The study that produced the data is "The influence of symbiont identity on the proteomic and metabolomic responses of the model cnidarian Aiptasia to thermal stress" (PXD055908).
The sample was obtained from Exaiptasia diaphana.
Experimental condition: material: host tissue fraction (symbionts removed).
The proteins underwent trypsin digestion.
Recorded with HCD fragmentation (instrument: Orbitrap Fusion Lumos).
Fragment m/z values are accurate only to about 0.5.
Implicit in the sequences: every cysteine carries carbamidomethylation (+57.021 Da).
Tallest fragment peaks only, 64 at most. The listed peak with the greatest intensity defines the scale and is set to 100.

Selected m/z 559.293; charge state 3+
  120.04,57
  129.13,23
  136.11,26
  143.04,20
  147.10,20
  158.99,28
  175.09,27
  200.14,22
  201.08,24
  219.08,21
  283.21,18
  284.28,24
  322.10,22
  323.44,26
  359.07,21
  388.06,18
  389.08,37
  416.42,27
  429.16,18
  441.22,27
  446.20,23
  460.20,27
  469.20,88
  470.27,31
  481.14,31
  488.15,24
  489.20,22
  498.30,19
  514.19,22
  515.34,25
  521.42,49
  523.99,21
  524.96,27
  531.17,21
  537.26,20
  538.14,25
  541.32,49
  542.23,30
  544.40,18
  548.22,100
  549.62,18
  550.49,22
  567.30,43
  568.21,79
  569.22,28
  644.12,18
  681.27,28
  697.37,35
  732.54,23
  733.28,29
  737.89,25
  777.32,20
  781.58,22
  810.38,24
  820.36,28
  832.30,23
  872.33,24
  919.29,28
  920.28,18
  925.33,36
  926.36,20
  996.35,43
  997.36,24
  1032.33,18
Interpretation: NPAFLHADELVFFR
Estimated confidence: confident
Chemical formula: C80H114N20O20
Matched intensity: 39%
Cleavages seen: 12 of 13
Residues the ladder does not order: P2-A3
Annotated peaks:
  120.04,57 <imm(F)>
  129.13,23 <?>
  136.11,26 <?>
  143.04,20 <?>
  147.10,20 <?>
  158.99,28 <?>
  175.09,27 <y1>
  200.14,22 <?>
  201.08,24 <?>
  219.08,21 <?>
  283.21,18 <?>
  284.28,24 <?>
  322.10,22 <y2>
  323.44,26 <?>
  359.07,21 <?>
  388.06,18 <?>
  389.08,37 <?>
  416.42,27 <y10+++>
  429.16,18 <?>
  441.22,27 <?>
  446.20,23 <?>
  460.20,27 <?>
  469.20,88 <y3>
  470.27,31 <y3 13C>
  481.14,31 <?>
  488.15,24 <?>
  489.20,22 <?>
  498.30,19 <b9++>
  514.19,22 <?>
  515.34,25 <?>
  521.42,49 <y13+++>
  523.99,21 <?>
  524.96,27 <?>
  531.17,21 <?>
  537.26,20 <?>
  538.14,25 <?>
  541.32,49 <?>
  542.23,30 <?>
  544.40,18 <?>
  548.22,100 <?>
  549.62,18 <?>
  550.49,22 <?>
  567.30,43 <y9++>
  568.21,79 <y4>
  569.22,28 <y4 13C>
  644.12,18 <?>
  681.27,28 <y5>
  697.37,35 <y11++>
  732.54,23 <?>
  733.28,29 <b7-H2O or y12++>
  737.89,25 <?>
  777.32,20 <?>
  781.58,22 <y13++>
  810.38,24 <y6>
  820.36,28 <?>
  832.30,23 <?>
  872.33,24 <?>
  919.29,28 <?>
  920.28,18 <?>
  925.33,36 <y7>
  926.36,20 <y7 13C>
  996.35,43 <y8>
  997.36,24 <y8 13C>
  1032.33,18 <?>